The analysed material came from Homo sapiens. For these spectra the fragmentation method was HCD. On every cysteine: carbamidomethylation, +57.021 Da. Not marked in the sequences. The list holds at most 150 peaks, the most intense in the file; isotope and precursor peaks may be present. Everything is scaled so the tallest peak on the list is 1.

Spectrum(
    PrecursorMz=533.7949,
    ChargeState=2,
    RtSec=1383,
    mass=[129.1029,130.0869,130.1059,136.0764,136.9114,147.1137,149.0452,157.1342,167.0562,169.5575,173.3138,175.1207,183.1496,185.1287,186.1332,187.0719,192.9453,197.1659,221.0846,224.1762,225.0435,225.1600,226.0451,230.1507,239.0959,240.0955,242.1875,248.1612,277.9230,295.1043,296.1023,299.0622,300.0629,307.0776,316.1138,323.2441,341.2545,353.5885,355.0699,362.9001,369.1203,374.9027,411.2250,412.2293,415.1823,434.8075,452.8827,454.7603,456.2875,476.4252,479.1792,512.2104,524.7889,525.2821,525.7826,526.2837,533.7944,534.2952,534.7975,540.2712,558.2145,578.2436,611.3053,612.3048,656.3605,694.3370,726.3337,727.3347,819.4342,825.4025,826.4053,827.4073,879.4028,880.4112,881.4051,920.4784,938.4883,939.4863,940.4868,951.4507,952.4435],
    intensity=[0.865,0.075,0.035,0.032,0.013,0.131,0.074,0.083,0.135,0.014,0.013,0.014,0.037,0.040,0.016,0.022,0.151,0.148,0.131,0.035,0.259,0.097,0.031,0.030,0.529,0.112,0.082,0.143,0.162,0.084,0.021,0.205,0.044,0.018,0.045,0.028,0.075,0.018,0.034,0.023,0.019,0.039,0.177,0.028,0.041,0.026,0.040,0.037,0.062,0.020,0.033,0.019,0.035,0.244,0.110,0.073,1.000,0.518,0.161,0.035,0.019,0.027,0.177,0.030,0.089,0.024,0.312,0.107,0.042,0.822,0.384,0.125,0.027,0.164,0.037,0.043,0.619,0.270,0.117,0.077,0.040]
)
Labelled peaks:
147.1137  y1 +K
248.1612  y2 +T
411.2250  y3 +Y
540.2712  y4 +E
611.3053  y5 +A
726.3337  y6 +D
825.4025  y7 +V
938.4883  y8 +L
242.1875  b2 +KL
341.2545  b3 +V
456.2875  b4 +D
656.3605  b6 +AE
819.4342  b7 +Y
920.4784  b8 +T
129.1029  y1-H2O
130.0869  y1-NH3
230.1507  y2-H2O
224.1762  b2-H2O
225.1600  b2-NH3
323.2441  b3-H2O
524.7889  precursor-H2O^2
525.2821  precursor-NH3^2
533.7944  precursor^2
187.0719  internal-DA
316.1138  internal-DAE
415.1823  internal-VDAE
479.1792  internal-DAEY
136.0764  immonium Y
130.1059  y1-H2O 13C
412.2293  y3 13C
525.7826  precursor-NH3^2 13C
526.2837  precursor-NH3^2 13C2
534.2952  precursor^2 13C
534.7975  precursor^2 13C2
612.3048  y5 13C
727.3347  y6 13C
826.4053  y7 13C
827.4073  y7 13C2
939.4863  y8 13C
940.4868  y8 13C2
Possible sequences:
1. KLVDAEYTK | 0.99
Monoisotopic mass: 1065.5706 Da
Precursor mass error: +4.3 ppm
Explained intensity: 71%
From protein: Protein O-glucosyltransferase 1 (POGLUT1, Q8NBL1)
Position in protein: 230-238
Protein's organism: Homo sapiens